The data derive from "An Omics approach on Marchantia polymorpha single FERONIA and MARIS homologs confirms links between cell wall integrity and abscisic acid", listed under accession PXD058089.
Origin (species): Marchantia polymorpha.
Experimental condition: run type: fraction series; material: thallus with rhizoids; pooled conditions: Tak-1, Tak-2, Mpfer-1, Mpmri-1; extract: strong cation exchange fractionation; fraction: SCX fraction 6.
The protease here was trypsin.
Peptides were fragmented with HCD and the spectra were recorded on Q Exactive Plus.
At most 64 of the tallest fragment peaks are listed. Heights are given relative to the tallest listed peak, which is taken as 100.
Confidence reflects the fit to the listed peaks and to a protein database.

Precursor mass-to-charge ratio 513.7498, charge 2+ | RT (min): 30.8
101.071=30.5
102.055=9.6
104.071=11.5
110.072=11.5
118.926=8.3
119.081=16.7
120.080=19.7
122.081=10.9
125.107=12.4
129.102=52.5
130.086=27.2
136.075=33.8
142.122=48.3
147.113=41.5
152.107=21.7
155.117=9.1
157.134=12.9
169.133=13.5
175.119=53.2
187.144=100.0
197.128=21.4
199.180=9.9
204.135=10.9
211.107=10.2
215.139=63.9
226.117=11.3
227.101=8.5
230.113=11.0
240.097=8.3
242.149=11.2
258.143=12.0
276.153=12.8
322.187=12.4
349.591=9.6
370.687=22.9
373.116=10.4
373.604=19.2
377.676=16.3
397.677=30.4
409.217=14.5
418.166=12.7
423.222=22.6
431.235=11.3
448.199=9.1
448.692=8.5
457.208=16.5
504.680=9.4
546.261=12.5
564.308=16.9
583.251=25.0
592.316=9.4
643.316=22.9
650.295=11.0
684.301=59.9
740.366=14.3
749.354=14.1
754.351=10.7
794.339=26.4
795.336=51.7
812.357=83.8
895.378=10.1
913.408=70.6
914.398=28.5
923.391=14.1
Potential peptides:
1. LTQTC[Carbamidomethyl]FEK | confident, 99%
Formula: C44H71N11O15S | Explained intensity: 54% | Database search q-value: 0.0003 | Residues the ladder does not order: none
Identified fragments:
- 101.071: immonium Q
- 102.055: immonium E
- 120.080: immonium F
- 129.102: y1-H2O
- 130.086: y1-NH3
- 147.113: y1
- 187.144: a2
- 197.128: b2-H2O
- 215.139: b2
- 230.113: TQ internal
- 258.143: y2-H2O
- 276.153: y2
- 397.677: y6-H2O++
- 423.222: y3
- 448.199: y7-H2O++
- 448.692: y7-NH3++
- 457.208: y7++
- 583.251: y4
- 684.301: y5
- 795.336: y6-NH3
- 812.357: y6
- 913.408: y7